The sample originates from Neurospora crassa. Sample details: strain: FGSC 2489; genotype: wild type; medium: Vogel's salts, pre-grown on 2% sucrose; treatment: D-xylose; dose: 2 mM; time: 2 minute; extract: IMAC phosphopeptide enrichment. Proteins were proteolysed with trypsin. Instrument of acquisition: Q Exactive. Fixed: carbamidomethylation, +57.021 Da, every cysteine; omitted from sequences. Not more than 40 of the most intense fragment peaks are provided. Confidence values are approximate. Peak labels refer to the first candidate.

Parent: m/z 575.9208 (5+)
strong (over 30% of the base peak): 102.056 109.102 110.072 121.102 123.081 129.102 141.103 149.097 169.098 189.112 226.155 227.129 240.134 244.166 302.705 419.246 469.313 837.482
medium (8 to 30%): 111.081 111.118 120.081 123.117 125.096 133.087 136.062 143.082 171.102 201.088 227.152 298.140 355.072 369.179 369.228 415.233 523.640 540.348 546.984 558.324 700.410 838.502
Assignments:
y2 +PK	244.166
y4 +PK	469.313
y5 +A	540.348
y8 +PAE	837.482
y8^2	419.246
b15^2	700.410
b18^3 +PAA	546.984
y1-H2O	129.102
y2-H2O	226.155
b5-H2O^2	240.134
immonium E	102.056
Putative IDs:
#1 KAEAPKPAAPKPAAAPAAAAEEPAEAPKPK 60%
Observed mass: 2874.568 Da